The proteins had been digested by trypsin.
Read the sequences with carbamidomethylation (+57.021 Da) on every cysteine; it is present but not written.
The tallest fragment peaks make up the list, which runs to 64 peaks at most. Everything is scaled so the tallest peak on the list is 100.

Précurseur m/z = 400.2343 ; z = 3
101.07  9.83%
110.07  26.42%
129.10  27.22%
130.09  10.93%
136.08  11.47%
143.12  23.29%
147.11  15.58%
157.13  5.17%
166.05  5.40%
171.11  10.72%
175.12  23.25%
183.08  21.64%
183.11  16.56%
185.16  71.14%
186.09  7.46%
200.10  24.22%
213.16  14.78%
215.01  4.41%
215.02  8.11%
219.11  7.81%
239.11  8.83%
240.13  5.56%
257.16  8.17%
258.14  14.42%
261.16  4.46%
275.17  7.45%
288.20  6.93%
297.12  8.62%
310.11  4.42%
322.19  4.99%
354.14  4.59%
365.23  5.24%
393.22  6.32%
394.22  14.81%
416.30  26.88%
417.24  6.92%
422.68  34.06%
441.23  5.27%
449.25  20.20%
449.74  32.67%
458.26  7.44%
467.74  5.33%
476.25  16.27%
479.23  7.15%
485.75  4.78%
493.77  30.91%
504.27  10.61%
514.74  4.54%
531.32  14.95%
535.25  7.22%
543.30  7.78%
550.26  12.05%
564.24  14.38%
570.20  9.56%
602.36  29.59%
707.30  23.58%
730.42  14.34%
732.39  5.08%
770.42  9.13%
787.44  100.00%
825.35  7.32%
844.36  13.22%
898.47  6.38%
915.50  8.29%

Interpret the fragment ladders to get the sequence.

The uncharged mass of the precursor at m/z 400.2343 (3+) is 1197.681 Da.

Series: y; read from: C-terminus; start: water plus a proton (19.018):
y1 175.12: +156.10 = R
y2 288.20: +113.08 = L/I
y3 416.30: +128.10 = K
y4 531.32: +115.02 = D
y5 602.36: +71.04 = A
y6 730.42: +128.06 = Q
y7 787.44: +57.02 = G
y8 915.50: +128.06 = Q
Step from the last y ion to MH+: 283.19 = a gap (residues unknown)

Putting the steps together: [gap 283.19]QGQADKLR. This is not a full sequence. I and L are not distinguished.

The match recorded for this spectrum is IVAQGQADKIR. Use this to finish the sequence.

283.19: IVA, 283.190 by calculation
The peptide's calculated mass is 1197.683 Da.

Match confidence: 99%
Peak identities:
imm(Q): 101.07
internal VA-CO: 143.12
internal VA: 171.11
y_1: 175.12
a_2: 185.16
internal QG: 186.09
internal AQ: 200.10
b_2: 213.16
y_4-H2O²⁺: 257.16
y_2: 288.20
y_7²⁺: 394.22
y_3: 416.30
y_8-H2O²⁺: 449.25
y_8-NH3²⁺: 449.74
y_8²⁺: 458.26
y_9²⁺: 493.77
b_10-NH3²⁺: 504.27
y_4: 531.32
y_10²⁺: 543.30
y_5: 602.36
y_6: 730.42
y_7-NH3: 770.42
y_7: 787.44
y_8-NH3: 898.47
y_8: 915.50